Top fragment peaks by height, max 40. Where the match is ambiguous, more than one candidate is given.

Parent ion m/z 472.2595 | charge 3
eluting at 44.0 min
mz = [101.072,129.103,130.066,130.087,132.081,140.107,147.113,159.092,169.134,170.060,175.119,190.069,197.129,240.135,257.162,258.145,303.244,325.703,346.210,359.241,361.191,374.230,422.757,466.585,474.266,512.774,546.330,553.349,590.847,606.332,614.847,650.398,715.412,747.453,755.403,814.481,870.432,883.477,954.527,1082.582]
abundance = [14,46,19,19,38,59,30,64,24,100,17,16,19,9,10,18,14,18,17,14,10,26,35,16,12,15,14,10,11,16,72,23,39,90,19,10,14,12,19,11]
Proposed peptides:
1) WNRPK(prop)MSLAQK	0.35
Measured neutral mass: 1413.757 Da
Assignments:
614.847 → y10 2+
159.092 → immonium W
129.103 → y1-H2O
147.113 → y1
130.087 → y1-NH3
258.145 → y2-NH3
346.210 → y3
466.585 → prec-NH3 3+
606.332 → y10-NH3 2+
101.072 → immonium Q
546.330 → y5
257.162 → y2-H2O
361.191 → b5-NH3 2+

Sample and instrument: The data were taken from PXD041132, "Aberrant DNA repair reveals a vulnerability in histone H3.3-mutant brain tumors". Sample organism: Homo sapiens. Proteins were subjected to digestion with trypsin. Fragment spectra were generated by HCD and measured on Q Exactive HF.